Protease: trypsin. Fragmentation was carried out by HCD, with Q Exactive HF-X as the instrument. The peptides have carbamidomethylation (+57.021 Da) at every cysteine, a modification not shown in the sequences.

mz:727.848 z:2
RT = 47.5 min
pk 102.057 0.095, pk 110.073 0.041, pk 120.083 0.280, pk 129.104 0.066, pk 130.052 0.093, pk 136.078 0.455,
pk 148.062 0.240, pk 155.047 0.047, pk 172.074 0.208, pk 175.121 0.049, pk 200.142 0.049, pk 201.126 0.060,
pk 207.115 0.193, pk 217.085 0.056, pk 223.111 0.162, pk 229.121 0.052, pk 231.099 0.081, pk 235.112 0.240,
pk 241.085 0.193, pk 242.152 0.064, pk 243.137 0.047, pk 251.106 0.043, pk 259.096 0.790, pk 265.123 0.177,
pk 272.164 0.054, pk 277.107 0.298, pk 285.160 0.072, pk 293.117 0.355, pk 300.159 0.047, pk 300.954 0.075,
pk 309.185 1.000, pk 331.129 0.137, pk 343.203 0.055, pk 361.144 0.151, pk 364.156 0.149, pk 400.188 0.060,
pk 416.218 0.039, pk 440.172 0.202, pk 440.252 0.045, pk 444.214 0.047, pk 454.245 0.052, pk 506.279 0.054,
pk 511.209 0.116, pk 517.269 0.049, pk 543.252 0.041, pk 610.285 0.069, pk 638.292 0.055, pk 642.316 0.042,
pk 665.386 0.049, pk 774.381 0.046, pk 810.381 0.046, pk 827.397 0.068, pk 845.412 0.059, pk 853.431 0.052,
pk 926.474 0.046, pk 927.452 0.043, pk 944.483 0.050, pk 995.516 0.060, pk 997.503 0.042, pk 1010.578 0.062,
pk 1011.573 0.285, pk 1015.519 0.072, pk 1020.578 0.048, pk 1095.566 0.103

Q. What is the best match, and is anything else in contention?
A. GNIDSSVTAVAYEE
Reliability: 99%

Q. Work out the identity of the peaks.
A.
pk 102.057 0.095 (imm E), pk 110.073 0.041 (unknown), pk 120.083 0.280 (unknown), pk 129.104 0.066 (unknown), pk 130.052 0.093 (y1-H2O), pk 136.078 0.455 (imm Y),
pk 148.062 0.240 (y1), pk 155.047 0.047 (b2-NH3), pk 172.074 0.208 (b2), pk 175.121 0.049 (unknown), pk 200.142 0.049 (unknown), pk 201.126 0.060 (unknown),
pk 207.115 0.193 (unknown), pk 217.085 0.056 (unknown), pk 223.111 0.162 (unknown), pk 229.121 0.052 (unknown), pk 231.099 0.081 (unknown), pk 235.112 0.240 (unknown),
pk 241.085 0.193 (unknown), pk 242.152 0.064 (internal AVA), pk 243.137 0.047 (unknown), pk 251.106 0.043 (unknown), pk 259.096 0.790 (y2-H2O), pk 265.123 0.177 (unknown),
pk 272.164 0.054 (internal VTA), pk 277.107 0.298 (y2), pk 285.160 0.072 (b3), pk 293.117 0.355 (unknown), pk 300.159 0.047 (unknown), pk 300.954 0.075 (unknown),
pk 309.185 1.000 (unknown), pk 331.129 0.137 (unknown), pk 343.203 0.055 (internal TAVA), pk 361.144 0.151 (unknown), pk 364.156 0.149 (internal AYE), pk 400.188 0.060 (b4),
pk 416.218 0.039 (unknown), pk 440.172 0.202 (y3), pk 440.252 0.045 (unknown), pk 444.214 0.047 (unknown), pk 454.245 0.052 (unknown), pk 506.279 0.054 (unknown),
pk 511.209 0.116 (y4), pk 517.269 0.049 (unknown), pk 543.252 0.041 (unknown), pk 610.285 0.069 (y5), pk 638.292 0.055 (unknown), pk 642.316 0.042 (unknown),
pk 665.386 0.049 (unknown), pk 774.381 0.046 (unknown), pk 810.381 0.046 (unknown), pk 827.397 0.068 (b9-H2O), pk 845.412 0.059 (b9), pk 853.431 0.052 (unknown),
pk 926.474 0.046 (b10-H2O), pk 927.452 0.043 (b10-NH3), pk 944.483 0.050 (b10), pk 995.516 0.060 (unknown), pk 997.503 0.042 (b11-H2O), pk 1010.578 0.062 (unknown),
pk 1011.573 0.285 (unknown), pk 1015.519 0.072 (b11), pk 1020.578 0.048 (unknown), pk 1095.566 0.103 (unknown)

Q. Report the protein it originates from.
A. Organic hydroperoxide resistance protein (MX635_09765, A0AAW8RC48, Carnobacterium divergens), residues 131 to 144; the same sequence is also encoded elsewhere (other genes: 1).

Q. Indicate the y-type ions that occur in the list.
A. y1, y2, y3, y4 and y5.

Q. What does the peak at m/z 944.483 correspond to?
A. The signal at m/z 944.483 corresponds to b10, namely the first 10 residues (GNIDSSVTAV), charge 1+.